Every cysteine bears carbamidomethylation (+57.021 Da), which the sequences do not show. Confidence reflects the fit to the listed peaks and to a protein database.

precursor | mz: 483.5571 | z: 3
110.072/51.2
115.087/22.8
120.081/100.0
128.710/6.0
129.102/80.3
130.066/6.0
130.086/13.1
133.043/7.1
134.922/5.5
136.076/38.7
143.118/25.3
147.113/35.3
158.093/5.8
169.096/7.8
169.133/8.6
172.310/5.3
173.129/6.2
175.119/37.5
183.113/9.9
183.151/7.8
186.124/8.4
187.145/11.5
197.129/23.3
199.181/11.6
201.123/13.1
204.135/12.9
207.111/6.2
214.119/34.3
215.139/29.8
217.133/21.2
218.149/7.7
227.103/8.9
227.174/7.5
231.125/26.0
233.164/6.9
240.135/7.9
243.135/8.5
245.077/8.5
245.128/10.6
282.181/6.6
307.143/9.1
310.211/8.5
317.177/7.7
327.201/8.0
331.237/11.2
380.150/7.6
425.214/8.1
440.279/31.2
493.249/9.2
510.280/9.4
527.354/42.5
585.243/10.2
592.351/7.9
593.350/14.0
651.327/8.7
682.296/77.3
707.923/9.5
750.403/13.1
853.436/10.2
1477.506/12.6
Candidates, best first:
1) KHPFPCPCSYR (very high, 99%)
PTMs: only the fixed ones
Mass error: +0.4 ppm
Intensity explained: 33%
Cleavages seen: 5 of 10
Protein's organism: Apis mellifera
Precursor neutral mass: 1447.649 Da
Peak labels: imm F = 120.081 | y5 = 682.296 | imm H = 110.072 | imm Y = 136.076 | y1 = 175.119 | y4 = 585.243 | b4 = 510.280 | b4-NH3 = 493.249 | y3 = 425.214 | imm C(cam) = 133.043 | y1-NH3 = 158.093

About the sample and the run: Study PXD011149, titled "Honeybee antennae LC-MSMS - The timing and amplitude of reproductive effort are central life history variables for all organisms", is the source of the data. Sample source (organism): Apis mellifera. Protease used: trypsin. Spectra from Q Exactive.